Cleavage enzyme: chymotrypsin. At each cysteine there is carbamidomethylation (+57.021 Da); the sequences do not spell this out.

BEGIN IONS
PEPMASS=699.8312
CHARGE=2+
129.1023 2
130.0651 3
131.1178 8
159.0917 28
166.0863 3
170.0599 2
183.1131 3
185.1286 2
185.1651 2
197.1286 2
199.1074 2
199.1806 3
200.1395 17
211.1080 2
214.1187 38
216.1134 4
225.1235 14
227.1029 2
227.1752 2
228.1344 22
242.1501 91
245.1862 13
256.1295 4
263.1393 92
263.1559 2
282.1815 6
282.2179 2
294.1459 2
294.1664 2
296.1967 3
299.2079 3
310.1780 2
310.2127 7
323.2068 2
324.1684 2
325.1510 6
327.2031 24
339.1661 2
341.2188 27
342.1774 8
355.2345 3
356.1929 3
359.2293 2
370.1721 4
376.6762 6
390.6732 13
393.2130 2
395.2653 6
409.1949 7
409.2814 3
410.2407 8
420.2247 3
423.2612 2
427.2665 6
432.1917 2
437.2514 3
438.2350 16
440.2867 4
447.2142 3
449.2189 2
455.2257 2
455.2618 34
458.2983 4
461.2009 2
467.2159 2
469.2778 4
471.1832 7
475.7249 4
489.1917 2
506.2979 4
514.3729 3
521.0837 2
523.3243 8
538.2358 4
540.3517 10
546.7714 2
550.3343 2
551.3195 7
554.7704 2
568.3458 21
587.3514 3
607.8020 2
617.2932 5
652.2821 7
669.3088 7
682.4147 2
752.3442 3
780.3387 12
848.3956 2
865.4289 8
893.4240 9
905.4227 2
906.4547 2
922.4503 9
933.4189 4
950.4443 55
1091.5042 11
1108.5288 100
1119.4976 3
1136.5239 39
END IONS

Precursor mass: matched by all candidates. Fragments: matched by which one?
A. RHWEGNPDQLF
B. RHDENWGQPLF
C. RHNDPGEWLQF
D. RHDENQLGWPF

The answer is D, RHDENQLGWPF. b and y ion matches: 5 for A, 6 for B, 5 for C and 15 for D.

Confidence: 0.99
Peaks accounted for:
166.0863 → y1
263.1393 → y2
449.2189 → y3
294.1664 → b2
409.1949 → b3
538.2358 → b4
652.2821 → b5
780.3387 → b6
390.6732 → b6 2+
893.4240 → b7
447.2142 → b7 2+
950.4443 → b8
475.7249 → b8 2+
1136.5239 → b9
617.2932 → b10 2+
933.4189 → b8-NH3
467.2159 → b8-NH3 2+
1119.4976 → b9-NH3
752.3442 → a6
865.4289 → a7
922.4503 → a8
1108.5288 → a9
356.1929 → int. NQL
159.0917 → immonium W